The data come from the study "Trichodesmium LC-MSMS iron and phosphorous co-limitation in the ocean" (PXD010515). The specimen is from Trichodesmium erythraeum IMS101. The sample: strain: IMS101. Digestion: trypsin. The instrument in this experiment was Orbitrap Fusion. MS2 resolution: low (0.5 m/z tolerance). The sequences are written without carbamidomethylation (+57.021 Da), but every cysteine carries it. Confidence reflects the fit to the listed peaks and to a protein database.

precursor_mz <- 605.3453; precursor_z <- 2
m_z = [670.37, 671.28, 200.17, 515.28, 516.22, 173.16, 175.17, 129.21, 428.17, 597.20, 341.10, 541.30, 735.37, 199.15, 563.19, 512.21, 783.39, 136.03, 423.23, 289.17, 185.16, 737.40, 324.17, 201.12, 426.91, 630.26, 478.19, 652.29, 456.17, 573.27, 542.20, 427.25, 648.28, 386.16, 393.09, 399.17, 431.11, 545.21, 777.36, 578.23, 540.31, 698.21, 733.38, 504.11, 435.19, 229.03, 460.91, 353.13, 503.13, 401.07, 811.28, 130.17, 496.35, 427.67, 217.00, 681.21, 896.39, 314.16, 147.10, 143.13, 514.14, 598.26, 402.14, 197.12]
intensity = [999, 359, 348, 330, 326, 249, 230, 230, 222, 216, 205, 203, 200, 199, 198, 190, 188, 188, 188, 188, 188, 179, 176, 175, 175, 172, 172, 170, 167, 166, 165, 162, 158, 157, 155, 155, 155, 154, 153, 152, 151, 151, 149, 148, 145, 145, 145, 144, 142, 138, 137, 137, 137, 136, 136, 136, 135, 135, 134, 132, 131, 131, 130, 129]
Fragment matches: y1 at 147.10, b2 at 200.17, b3 at 314.16, a4 at 399.17, b4 at 427.25, b5 at 540.31, y5 at 573.27, y6 at 670.37, y6+i at 671.28, y7 at 783.39, y8 at 896.39
Peptide call: AQNLLPPVETK [99%]
Modifications: none | Molecular formula: C54H92N14O17 | Mass error: -0.4 ppm | Intensity explained: 24% | From protein: Phosphonate metabolism (Tery_4999, Q10V11) | Location: 171-181 | Residues the ladder does not order: A1-Q2, P7-T10